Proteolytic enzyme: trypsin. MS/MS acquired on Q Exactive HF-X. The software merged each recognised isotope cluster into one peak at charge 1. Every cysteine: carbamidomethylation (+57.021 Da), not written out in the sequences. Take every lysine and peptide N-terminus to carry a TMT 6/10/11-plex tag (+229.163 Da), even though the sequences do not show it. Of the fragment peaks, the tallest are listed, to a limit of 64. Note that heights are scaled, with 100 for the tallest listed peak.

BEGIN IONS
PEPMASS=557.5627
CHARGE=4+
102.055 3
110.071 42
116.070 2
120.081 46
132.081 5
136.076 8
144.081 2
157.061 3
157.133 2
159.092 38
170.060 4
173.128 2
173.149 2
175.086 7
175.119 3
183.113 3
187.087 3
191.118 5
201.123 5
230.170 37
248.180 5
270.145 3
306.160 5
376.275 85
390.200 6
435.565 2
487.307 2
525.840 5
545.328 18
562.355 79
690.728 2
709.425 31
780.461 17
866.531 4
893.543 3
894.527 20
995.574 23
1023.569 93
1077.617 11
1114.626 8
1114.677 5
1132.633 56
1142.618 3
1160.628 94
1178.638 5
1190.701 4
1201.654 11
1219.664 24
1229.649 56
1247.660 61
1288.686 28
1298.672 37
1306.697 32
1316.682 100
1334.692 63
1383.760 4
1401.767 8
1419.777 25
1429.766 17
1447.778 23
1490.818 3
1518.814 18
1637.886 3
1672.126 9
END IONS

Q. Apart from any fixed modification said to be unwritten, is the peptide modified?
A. No reportable modification.

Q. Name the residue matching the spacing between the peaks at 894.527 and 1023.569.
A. They sit 129.042 apart, and that matches glutamate (E) (residue mass 129.043).

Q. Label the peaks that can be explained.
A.
Imm-E: 102.055
Imm-H: 110.071
Imm-F: 120.081
Imm-W: 159.092
internal-SL-28: 173.128
internal-SL-18: 183.113
internal-SL: 201.123
intact tag: 230.170
y1: 376.275
b1: 390.200
internal-KE: 487.307
y2-17: 545.328
y2: 562.355
y3: 709.425
y4: 780.461
a3: 866.531
y5: 893.543
b3: 894.527
a4: 995.574
b4: 1023.569
a5: 1132.633
b5-18: 1142.618
b5: 1160.628
a6: 1219.664
b6-18: 1229.649
b6: 1247.660
a7: 1306.697
b7-18: 1316.682
b7: 1334.692
a8: 1419.777
b8-18: 1429.766
b8: 1447.778
a9: 1490.818
b9: 1518.814

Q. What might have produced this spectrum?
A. CFKEHSSLAFWK - 0.99

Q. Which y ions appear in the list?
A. y1, y2, y3, y4 and y5.

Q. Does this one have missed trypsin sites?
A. Number missed: 1, directly after K3.

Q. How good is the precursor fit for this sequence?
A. By calculation the m/z is 557.5630, which means an error of -0.5 ppm.